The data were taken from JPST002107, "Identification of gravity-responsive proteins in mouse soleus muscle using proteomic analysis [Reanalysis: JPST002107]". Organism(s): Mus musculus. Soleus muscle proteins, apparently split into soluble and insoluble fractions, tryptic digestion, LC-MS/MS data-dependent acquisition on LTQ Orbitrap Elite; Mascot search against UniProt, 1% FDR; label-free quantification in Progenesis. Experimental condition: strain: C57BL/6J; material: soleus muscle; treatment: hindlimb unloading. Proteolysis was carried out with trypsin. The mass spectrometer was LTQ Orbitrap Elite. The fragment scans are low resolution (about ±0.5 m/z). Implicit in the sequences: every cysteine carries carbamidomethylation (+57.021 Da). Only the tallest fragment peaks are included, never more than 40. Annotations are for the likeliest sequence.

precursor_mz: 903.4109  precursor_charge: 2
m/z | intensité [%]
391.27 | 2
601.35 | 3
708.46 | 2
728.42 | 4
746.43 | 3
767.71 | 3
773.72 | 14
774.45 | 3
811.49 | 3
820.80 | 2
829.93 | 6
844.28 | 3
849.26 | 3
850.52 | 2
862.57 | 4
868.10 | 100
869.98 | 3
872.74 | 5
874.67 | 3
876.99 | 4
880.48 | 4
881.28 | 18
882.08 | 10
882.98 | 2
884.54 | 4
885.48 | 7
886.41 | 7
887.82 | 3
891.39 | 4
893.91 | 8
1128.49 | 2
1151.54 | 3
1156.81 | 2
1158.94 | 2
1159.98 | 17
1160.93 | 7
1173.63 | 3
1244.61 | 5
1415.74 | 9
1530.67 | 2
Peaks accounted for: {"391.27": "y3 +DQE", "1173.63": "b10", "1244.61": "b11 +A", "1415.74": "b12 +K(+43.01)", "1530.67": "b13 +D", "746.43": "b6-NH3", "893.91": "parent-H2O²⁺"}
Assignment: NICYVITHGDAK(+43.01)DQE
Confidence: low, 40%